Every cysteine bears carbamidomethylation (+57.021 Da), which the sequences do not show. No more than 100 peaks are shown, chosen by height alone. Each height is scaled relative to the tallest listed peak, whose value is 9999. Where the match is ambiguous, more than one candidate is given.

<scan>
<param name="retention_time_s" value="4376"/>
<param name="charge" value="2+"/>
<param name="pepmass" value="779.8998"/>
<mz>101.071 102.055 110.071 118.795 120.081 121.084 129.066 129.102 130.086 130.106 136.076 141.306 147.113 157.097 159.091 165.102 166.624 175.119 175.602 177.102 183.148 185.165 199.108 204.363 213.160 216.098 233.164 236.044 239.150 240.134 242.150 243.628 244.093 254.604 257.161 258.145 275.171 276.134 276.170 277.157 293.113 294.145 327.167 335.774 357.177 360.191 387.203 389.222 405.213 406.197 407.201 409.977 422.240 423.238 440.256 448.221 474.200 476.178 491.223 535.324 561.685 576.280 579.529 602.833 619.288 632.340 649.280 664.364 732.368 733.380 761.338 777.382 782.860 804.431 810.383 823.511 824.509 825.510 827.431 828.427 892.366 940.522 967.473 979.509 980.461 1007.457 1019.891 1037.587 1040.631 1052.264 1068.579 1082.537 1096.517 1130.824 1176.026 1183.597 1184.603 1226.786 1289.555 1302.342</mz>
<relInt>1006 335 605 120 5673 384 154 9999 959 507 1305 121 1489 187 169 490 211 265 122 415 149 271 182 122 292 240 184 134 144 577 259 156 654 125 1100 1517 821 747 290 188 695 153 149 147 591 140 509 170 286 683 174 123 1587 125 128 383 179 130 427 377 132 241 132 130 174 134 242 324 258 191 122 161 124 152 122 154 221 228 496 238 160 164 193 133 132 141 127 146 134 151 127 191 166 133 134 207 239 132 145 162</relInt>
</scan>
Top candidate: (carb)-GFKDQIYEIFQK
Confidence: firm
Runners-up: none
Modified residues: carbamylation on the N-terminus; Molecular formula: C73H107N17O21; Monoisotopic mass: 1557.7827 Da; Precursor mass error: +1.5 ppm; Bond coverage: 9 of 11; From protein: Eukaryotic initiation factor 4A-II (EIF4A2, Q14240); Location: 192-203; Organism: Homo sapiens
Matched peaks:
  147.11 y1
  275.17 y2
  422.24 y3
  535.32 y4
  664.36 y5
  827.43 y6
  940.52 y7
  1068.58 y8
  1183.60 y9
  491.22 b4
  619.29 b5
  732.37 b6
  448.22 b7²⁺
  129.10 y1-H2O
  130.09 y1-NH3
  257.16 y2-H2O
  258.15 y2-NH3
  405.21 y3-NH3
  474.20 b4-NH3
  1007.46 b8-NH3
  357.18 int DQI
  406.20 int IYE
  101.07 Q immonium
  102.06 E immonium
  120.08 F immonium
  136.08 Y immonium
  121.08 F immonium isotope
  130.11 y1-H2O isotope
  407.20 int IYE isotope
  828.43 y6 isotope
  1184.60 y9 isotope

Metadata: Sample organism: Homo sapiens. Recorded for this sample: clinical group: histologically normal; time: adult; material: CD8+ T cells; extract: basic reversed-phase peptide fractionation; method: basic reversed-phase fractionation, LTQ Orbitrap Velos; fraction: 08. The digesting enzyme was trypsin. Precursor fragmentation: HCD.